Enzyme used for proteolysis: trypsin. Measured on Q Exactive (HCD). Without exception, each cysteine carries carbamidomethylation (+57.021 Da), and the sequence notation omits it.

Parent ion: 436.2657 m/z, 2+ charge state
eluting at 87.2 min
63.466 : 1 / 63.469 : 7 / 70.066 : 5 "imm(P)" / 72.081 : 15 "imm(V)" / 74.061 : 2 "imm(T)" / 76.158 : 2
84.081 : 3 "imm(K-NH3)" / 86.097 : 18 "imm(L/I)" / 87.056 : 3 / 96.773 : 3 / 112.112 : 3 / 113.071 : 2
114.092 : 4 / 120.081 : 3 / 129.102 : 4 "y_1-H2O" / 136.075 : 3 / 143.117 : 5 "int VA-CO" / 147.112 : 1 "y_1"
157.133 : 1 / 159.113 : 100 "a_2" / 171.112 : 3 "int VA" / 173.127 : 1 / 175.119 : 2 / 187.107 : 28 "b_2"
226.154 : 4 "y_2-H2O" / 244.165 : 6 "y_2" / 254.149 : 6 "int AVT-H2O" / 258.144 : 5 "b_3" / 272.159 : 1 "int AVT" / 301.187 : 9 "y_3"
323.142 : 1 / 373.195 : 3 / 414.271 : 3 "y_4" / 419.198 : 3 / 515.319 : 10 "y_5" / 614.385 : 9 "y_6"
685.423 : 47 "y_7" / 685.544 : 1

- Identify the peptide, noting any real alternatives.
  SVAVTLGPK (0.99)